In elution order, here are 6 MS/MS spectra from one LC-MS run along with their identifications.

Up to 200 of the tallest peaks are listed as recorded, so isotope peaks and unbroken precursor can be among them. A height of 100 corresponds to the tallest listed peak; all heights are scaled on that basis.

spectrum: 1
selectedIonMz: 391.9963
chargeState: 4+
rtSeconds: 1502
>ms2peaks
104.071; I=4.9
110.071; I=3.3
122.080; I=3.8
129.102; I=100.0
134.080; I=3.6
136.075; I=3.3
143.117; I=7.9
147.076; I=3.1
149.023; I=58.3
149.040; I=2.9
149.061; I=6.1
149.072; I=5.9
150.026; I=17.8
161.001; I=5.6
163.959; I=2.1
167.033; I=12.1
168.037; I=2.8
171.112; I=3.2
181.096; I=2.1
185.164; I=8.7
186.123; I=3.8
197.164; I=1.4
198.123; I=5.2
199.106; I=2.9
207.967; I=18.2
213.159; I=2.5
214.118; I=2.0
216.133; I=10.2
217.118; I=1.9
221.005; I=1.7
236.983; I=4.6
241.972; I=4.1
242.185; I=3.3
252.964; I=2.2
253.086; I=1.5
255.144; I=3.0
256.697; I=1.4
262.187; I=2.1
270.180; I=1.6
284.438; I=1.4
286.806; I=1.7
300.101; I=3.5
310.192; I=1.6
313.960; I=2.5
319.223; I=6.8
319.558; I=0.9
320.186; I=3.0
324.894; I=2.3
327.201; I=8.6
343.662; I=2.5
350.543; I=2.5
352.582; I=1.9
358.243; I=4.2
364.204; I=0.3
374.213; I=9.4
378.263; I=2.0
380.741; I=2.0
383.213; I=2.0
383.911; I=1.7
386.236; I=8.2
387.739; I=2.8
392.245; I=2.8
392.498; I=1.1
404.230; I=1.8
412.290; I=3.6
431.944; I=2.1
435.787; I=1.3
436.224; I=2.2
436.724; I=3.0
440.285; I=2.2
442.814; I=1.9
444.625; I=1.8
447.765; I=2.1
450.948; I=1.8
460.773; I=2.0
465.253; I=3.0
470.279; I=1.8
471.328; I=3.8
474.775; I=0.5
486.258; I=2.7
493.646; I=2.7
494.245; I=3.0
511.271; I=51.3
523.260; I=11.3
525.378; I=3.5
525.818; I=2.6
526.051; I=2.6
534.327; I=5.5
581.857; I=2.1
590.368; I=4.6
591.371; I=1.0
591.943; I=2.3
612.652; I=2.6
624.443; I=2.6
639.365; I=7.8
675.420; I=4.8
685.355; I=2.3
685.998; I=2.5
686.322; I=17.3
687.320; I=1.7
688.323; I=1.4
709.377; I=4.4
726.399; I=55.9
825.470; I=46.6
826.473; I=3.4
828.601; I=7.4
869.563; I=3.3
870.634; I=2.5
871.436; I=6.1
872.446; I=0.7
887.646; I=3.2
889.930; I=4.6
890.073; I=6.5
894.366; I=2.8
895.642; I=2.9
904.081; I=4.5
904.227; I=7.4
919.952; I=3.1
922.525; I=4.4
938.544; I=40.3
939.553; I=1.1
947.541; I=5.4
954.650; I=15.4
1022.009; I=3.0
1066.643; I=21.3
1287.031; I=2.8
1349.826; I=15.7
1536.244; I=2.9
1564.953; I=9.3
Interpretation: SKGLIKLVSKHRAQ
Certainty: secure, 98%
Other possibilities: n/a
Peak annotations: {"726.399": "y6", "511.271": "y4", "825.470": "y7", "938.544": "y8", "1066.643": "y9", "1349.826": "y12", "216.133": "b2", "374.213": "y3", "1564.953": "prec", "386.236": "b4", "639.365": "y5", "198.123": "b2-H2O", "675.420": "y12++", "590.368": "y10++", "709.377": "y6-NH3", "358.243": "a4", "412.290": "internal-KGLI", "826.473": "y7 13C", "110.071": "H immonium", "147.076": "y1", "494.245": "y4-NH3", "255.144": "b3-H2O", "320.186": "y5++", "199.106": "b2-NH3", "387.739": "prec-NH3++++", "581.857": "y10-NH3++", "460.773": "y8-H2O++", "404.230": "y7-H2O++", "939.553": "y8 13C"}

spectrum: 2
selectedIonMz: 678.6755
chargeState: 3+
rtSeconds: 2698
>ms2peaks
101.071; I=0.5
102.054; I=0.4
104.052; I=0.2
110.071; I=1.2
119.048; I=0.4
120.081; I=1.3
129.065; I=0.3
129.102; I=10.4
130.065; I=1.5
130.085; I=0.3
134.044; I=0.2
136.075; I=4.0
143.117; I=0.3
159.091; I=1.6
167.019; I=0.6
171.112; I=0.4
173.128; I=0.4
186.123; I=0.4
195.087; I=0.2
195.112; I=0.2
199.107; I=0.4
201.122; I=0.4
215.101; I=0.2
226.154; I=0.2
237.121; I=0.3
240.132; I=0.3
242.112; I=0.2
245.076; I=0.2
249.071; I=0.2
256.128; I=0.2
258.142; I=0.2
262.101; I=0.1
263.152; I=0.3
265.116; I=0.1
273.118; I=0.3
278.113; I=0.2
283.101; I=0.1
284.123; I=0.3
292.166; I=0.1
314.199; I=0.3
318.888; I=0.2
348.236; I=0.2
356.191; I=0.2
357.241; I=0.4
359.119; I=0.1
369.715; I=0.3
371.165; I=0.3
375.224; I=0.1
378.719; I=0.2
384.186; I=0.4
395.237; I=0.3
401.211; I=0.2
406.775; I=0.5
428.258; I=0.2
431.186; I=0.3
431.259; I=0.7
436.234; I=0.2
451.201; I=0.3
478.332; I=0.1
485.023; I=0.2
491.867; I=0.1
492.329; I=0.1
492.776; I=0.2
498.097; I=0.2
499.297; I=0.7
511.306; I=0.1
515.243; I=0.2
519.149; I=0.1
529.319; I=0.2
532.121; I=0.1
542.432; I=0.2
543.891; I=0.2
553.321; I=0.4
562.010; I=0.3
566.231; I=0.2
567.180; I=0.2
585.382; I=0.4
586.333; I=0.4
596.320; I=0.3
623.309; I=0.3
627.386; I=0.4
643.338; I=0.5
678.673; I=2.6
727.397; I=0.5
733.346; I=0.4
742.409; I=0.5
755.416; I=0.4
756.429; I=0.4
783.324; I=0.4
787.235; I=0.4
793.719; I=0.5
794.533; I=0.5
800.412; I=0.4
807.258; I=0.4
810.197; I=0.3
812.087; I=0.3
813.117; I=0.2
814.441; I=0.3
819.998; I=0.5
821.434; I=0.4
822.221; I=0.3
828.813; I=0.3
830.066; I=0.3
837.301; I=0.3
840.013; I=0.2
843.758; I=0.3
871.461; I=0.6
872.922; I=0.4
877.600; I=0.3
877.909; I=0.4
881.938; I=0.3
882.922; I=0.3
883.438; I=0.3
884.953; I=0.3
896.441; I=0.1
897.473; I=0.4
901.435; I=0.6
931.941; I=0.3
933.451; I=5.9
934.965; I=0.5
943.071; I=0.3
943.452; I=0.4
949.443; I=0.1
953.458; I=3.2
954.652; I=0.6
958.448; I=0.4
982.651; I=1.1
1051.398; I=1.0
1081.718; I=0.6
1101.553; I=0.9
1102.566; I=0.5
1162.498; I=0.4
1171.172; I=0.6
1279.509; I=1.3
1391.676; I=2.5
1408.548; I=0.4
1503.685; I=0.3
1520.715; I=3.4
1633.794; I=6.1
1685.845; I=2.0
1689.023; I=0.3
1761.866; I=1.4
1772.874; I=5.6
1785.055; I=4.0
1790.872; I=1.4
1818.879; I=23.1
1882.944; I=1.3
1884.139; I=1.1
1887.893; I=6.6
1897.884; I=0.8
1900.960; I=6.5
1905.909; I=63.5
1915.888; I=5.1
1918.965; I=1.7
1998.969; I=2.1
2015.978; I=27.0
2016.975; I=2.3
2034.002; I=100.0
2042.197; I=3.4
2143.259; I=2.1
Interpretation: KSGQIEVIMDRRLMQDD
Certainty: secure, 99%
Other possibilities: n/a
Peak annotations: {"2034.002": "prec", "1905.909": "y16", "1818.879": "y15", "1887.893": "y16-H2O", "1900.960": "b16", "1633.794": "y13", "933.451": "y7", "1520.715": "y12", "953.458": "y16++", "678.673": "prec+++", "1391.676": "y11", "1761.866": "y14", "1882.944": "b16-H2O", "1101.553": "b10", "901.435": "y15-NH3++", "742.409": "b7", "101.071": "Q immonium", "1102.566": "b10 13C", "643.338": "b6", "199.107": "b2-NH3", "102.054": "E immonium", "872.922": "y14-NH3++", "755.416": "b13-NH3++", "384.186": "b4-NH3", "1162.498": "y9-NH3", "1503.685": "y12-NH3", "273.118": "internal-SGQ", "884.953": "b15-NH3++", "134.044": "y1", "104.052": "M immonium", "249.071": "y2", "256.128": "b3-NH3", "401.211": "b4", "359.119": "y3-H2O"}

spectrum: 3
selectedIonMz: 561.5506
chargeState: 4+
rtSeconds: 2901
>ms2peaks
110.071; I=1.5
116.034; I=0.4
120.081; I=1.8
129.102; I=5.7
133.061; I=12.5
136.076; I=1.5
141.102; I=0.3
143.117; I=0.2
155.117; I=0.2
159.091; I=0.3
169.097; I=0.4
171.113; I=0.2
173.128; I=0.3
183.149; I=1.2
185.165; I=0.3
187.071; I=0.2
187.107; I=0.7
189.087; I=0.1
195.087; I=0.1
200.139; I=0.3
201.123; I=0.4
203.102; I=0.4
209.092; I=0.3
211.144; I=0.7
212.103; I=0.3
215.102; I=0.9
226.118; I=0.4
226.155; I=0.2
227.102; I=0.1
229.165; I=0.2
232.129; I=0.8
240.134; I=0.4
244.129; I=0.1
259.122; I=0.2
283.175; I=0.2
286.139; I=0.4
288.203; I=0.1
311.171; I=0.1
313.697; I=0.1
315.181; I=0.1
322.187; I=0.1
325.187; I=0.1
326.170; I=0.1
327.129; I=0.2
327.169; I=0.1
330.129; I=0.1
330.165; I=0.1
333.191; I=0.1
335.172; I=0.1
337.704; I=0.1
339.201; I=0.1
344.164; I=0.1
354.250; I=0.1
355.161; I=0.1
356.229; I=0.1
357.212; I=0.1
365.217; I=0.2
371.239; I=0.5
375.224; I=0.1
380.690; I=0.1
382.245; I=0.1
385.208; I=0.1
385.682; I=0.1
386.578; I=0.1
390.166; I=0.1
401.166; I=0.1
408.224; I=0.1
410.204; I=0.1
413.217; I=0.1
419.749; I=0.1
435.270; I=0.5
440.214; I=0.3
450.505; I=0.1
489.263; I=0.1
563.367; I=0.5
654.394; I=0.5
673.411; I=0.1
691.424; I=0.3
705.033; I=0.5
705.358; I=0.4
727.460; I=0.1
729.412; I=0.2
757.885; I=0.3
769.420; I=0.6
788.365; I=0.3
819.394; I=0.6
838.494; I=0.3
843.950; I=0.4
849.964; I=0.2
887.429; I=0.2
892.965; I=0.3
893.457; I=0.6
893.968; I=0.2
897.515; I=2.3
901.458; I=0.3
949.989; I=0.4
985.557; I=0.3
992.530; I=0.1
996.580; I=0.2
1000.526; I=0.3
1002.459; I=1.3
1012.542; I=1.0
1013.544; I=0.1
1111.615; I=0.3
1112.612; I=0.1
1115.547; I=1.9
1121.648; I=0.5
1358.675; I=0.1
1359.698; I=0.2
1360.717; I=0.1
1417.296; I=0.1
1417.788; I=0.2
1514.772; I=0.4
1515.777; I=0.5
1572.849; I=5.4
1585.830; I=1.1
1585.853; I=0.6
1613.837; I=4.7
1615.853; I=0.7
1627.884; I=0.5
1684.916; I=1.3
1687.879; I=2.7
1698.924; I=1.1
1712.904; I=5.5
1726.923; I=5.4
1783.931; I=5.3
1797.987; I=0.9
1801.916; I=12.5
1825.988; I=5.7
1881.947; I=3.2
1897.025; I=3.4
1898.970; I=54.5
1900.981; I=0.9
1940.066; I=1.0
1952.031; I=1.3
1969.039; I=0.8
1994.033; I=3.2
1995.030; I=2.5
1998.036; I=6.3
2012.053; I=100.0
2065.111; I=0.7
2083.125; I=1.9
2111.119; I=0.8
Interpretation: LPNDGRFTVDKDRLVVADVN
Certainty: probable, 90%
Other possibilities: n/a
Peak annotations: {"2012.053": "b18", "133.061": "y1", "1825.988": "b16", "1572.849": "y14-H2O", "1726.923": "b15", "1897.025": "b17", "1994.033": "b18-H2O", "1995.030": "b18-H2O 13C", "2083.125": "a19", "1115.547": "b10", "120.081": "F immonium", "183.149": "a2", "1698.924": "a15", "1797.987": "a16", "215.102": "y2-NH3", "1900.981": "y17-H2O", "2111.119": "b19", "232.129": "y2", "211.144": "b2", "1515.777": "b13 13C", "201.123": "internal-TV", "286.139": "internal-VAD", "1514.772": "b13", "116.034": "y1-NH3", "440.214": "b4", "1111.615": "y10-NH3", "757.885": "b13++", "212.103": "internal-PN", "901.458": "b8", "173.128": "internal-TV-CO", "1000.526": "b9", "143.117": "internal-VA-CO", "327.129": "internal-PND", "171.113": "internal-VA", "729.412": "y7", "187.071": "internal-AD", "244.129": "internal-DK", "330.129": "y3-NH3", "325.187": "b3", "1358.675": "b12", "385.208": "internal-VVAD", "401.166": "y4-NH3", "327.169": "b6++", "1112.612": "y10-NH3 13C"}

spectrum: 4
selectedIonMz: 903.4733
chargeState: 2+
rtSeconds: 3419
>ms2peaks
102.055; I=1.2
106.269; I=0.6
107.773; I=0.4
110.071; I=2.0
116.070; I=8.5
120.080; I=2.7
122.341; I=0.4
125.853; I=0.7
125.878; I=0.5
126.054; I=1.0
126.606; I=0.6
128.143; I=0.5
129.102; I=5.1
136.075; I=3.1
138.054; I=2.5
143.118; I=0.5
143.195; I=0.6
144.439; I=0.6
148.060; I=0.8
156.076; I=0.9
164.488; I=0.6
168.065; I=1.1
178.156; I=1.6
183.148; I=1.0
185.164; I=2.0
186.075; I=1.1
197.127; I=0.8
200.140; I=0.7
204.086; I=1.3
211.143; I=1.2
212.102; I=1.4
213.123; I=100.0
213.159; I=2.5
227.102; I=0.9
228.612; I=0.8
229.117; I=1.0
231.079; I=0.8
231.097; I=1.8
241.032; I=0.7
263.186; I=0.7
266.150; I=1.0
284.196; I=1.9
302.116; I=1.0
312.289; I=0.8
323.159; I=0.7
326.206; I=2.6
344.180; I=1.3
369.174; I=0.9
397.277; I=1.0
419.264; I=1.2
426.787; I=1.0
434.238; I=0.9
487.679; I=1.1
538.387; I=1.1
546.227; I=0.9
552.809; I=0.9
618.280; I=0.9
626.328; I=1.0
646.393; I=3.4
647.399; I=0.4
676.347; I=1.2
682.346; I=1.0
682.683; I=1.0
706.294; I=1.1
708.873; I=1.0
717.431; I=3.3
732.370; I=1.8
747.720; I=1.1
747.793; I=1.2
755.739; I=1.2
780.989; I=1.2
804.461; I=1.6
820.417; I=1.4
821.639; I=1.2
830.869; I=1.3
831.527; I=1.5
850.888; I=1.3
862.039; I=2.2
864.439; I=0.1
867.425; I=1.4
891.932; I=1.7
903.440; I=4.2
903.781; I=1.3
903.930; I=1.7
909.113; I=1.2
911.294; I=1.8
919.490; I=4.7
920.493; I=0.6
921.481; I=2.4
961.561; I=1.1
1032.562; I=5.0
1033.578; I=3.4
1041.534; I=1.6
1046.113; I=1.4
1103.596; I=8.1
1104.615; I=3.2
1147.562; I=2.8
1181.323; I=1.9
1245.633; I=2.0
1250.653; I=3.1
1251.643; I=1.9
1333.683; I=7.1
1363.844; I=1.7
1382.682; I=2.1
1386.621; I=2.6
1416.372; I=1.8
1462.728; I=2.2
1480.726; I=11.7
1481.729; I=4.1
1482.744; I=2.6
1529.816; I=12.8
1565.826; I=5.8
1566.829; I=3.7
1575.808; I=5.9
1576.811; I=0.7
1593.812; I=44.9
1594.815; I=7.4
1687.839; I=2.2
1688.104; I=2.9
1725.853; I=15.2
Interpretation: LVAYKAASDIAM[Oxidation]TELPP
Certainty: secure, 99%
Other possibilities: n/a
Peak annotations: {"213.123": "y2", "1593.812": "b15", "1529.816": "b15-CH4SO", "1480.726": "b14", "116.070": "y1", "1103.596": "b11", "1594.815": "b15 13C", "1333.683": "b13-H2O", "1575.808": "b15-H2O", "1565.826": "a15", "1032.562": "b10", "919.490": "b9", "1481.729": "b14 13C", "1566.829": "a15 13C", "646.393": "b6", "717.431": "b7", "136.075": "Y immonium", "1250.653": "b12", "326.206": "y3", "1482.744": "b14 13C2", "213.159": "b2", "1462.728": "b14-H2O", "185.164": "a2", "284.196": "b3", "231.097": "internal-TE", "804.461": "b8", "344.180": "internal-TEL", "102.055": "E immonium", "676.347": "b13++", "211.143": "internal-LP", "229.117": "internal-DI", "183.148": "internal-LP-CO", "434.238": "internal-AYKA", "200.140": "internal-KA", "1576.811": "b15-H2O 13C", "920.493": "b9 13C", "647.399": "b6 13C"}

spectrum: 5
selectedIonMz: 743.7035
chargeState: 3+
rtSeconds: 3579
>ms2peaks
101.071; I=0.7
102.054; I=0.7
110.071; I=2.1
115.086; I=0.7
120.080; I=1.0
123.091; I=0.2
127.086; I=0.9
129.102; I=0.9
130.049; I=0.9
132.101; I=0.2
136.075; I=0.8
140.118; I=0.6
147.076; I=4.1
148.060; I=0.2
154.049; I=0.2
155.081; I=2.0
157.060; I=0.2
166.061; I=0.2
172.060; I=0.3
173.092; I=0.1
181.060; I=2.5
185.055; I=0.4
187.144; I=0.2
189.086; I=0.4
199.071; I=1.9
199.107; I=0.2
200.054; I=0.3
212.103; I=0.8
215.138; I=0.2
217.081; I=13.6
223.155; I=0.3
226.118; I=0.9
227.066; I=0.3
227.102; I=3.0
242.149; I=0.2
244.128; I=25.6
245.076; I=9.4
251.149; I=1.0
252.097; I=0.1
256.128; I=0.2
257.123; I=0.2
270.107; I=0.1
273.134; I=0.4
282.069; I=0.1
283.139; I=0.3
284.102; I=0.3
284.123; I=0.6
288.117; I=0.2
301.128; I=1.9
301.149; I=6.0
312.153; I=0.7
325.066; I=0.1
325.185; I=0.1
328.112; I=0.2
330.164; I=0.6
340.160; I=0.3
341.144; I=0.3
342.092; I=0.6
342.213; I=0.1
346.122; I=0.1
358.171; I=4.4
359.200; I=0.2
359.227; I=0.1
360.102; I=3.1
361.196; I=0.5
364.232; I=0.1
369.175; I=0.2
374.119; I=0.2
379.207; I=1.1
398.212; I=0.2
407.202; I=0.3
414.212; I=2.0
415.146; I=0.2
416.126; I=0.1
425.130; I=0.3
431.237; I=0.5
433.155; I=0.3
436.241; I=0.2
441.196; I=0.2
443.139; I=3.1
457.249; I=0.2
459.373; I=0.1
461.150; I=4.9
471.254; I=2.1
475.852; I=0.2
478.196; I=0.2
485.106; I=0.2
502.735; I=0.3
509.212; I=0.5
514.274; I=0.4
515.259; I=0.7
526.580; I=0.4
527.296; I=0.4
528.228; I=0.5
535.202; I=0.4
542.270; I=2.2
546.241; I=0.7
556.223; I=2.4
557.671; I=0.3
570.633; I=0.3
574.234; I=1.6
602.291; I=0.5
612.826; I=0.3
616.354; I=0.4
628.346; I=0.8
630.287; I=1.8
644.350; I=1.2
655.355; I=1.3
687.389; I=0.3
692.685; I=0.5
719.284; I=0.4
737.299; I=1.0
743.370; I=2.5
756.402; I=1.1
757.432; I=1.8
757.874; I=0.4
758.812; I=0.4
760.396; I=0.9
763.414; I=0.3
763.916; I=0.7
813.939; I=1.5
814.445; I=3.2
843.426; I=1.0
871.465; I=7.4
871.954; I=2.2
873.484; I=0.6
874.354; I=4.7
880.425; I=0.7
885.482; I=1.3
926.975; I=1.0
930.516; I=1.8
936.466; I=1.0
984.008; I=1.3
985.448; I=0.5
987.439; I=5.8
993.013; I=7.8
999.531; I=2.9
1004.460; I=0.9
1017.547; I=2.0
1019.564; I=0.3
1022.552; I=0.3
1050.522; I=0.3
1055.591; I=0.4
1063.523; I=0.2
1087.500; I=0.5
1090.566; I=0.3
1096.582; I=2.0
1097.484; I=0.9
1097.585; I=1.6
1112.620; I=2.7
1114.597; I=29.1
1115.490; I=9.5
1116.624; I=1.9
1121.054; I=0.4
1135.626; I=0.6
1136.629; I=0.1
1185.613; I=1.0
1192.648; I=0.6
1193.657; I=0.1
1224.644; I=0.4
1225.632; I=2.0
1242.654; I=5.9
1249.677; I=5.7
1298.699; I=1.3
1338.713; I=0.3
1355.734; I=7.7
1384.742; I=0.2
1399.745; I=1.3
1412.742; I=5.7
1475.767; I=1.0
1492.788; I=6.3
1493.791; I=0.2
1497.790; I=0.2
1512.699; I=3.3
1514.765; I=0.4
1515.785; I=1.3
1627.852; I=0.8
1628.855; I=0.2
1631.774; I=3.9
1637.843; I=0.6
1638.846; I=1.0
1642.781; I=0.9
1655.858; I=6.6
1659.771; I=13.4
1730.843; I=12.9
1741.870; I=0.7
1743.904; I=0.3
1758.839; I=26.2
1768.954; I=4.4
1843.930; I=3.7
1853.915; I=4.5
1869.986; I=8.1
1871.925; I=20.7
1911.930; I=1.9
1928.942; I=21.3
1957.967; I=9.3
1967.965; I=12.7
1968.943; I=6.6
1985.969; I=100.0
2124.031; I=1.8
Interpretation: DEDTIYHLQPSGRFVIGGPQ
Certainty: secure, 99%
Other possibilities: n/a
Peak annotations: {"1985.969": "b18", "1114.597": "y11", "1758.839": "b15", "244.128": "y2", "1928.942": "b17", "1871.925": "b16", "217.081": "a2", "1659.771": "b14", "1730.843": "a15", "1967.965": "b18-H2O", "1115.490": "b9", "245.076": "b2", "1957.967": "a18", "1869.986": "y17", "993.013": "y18++", "1355.734": "y13", "1968.943": "b18-NH3", "1655.858": "y15", "1492.788": "y14", "301.149": "y3", "1242.654": "y12", "987.439": "b8", "461.150": "b4", "874.354": "b7", "1853.915": "b16-H2O", "358.171": "y4", "1768.954": "y16", "147.076": "y1", "1631.774": "a14", "1843.930": "a16", "1512.699": "b13", "360.102": "b3", "443.139": "b4-H2O", "227.102": "y2-NH3", "999.531": "y10-H2O", "556.223": "b5-H2O", "542.270": "internal-YHLQ", "471.254": "y5", "110.071": "H immonium", "1017.547": "y10", "155.081": "internal-GP", "1096.582": "y11-H2O", "414.212": "internal-IYH", "1225.632": "y12-NH3", "301.128": "internal-YH", "1911.930": "b17-NH3", "930.516": "y9", "1097.585": "y11-H2O 13C", "574.234": "b5", "984.008": "y18-H2O++", "644.350": "internal-PSGRFV", "379.207": "internal-HLQ", "737.299": "b6", "120.080": "F immonium", "936.466": "b16++", "251.149": "internal-HL", "1638.846": "y15-NH3", "1475.767": "y14-NH3", "130.049": "y1-NH3", "1097.484": "b9-H2O", "226.118": "y2-H2O", "127.086": "internal-GP-CO", "136.075": "Y immonium", "212.103": "internal-GGP", "102.054": "E immonium", "312.153": "internal-DTI-H2O", "101.071": "Q immonium", "515.259": "internal-TIYH", "546.241": "a5", "873.484": "y8", "330.164": "internal-DTI", "342.092": "b3-H2O", "1637.843": "y15-H2O", "284.123": "y3-NH3", "361.196": "internal-GRF", "1087.500": "a9", "1224.644": "y12-H2O", "719.284": "b6-H2O", "273.134": "internal-YH-CO", "527.296": "internal-IYHL", "223.155": "internal-HL-CO", "227.066": "b2-H2O", "612.826": "y12-H2O++", "341.144": "y4-NH3", "433.155": "a4", "283.139": "y3-H2O", "340.160": "y4-H2O", "1338.713": "y13-NH3", "398.212": "internal-PSGR", "457.249": "y9-NH3++", "328.112": "internal-EDT-H2O", "187.144": "internal-TI-CO", "215.138": "internal-TI", "242.149": "internal-LQ", "1493.791": "y14 13C", "346.122": "internal-EDT", "325.185": "internal-IGGP"}

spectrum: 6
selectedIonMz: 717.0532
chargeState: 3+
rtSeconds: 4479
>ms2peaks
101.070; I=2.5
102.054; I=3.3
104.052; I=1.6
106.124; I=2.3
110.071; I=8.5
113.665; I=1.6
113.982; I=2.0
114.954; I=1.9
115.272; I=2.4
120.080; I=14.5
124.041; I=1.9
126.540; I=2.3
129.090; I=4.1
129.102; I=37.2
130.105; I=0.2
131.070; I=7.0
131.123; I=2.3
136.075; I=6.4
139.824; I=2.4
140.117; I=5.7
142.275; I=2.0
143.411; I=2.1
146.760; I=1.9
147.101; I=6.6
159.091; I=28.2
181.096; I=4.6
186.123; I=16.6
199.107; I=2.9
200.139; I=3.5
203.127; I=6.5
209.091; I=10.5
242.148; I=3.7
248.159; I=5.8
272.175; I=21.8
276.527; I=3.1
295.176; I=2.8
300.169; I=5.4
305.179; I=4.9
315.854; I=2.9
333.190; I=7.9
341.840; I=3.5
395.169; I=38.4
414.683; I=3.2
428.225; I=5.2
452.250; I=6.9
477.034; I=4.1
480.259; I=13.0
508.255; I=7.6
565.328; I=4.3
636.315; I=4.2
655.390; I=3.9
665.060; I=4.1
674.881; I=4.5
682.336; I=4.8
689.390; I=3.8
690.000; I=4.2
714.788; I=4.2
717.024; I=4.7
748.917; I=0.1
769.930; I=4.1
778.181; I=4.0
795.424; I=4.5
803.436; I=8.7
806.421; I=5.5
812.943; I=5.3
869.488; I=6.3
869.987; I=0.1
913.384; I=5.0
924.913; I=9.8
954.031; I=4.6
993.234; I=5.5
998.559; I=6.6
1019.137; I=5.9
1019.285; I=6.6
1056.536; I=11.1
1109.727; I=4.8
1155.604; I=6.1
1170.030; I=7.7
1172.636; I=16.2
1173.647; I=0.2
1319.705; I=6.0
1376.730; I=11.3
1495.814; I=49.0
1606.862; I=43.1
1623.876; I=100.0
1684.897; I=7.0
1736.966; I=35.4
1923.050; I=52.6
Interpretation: EPWIQFATIRDNILFGKT
Certainty: secure, 99%
Other possibilities: n/a
Peak annotations: {"1623.876": "y14", "1923.050": "y16", "1495.814": "y13", "1606.862": "y14-NH3", "395.169": "b3-H2O", "1736.966": "y15", "159.091": "W immonium", "272.175": "internal-WI-CO", "186.123": "internal-GK", "120.080": "F immonium", "209.091": "b2-H2O", "803.436": "y14-H2O++", "333.190": "internal-FGK", "508.255": "b4-H2O", "452.250": "y4", "248.159": "y2", "300.169": "internal-WI", "428.225": "internal-WIQ", "305.179": "y3", "674.881": "y12++", "565.328": "y5", "636.315": "b5-H2O", "242.148": "internal-IQ", "102.054": "a1", "199.107": "a2", "101.070": "Q immonium"}

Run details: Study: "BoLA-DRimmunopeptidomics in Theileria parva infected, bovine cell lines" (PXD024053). The sample is from Bos taurus. Cell lysis, BoLA-I depletion then BoLA-DR immunoaffinity capture (ILA-21), acid elution, RP-HPLC fractionation with odd/even pooling; nanoLC-MS/MS on PepMap C18, HCD top20 on Orbitrap Fusion Lumos or Q Exactive HF-X. Prep note: protease digestion skipped.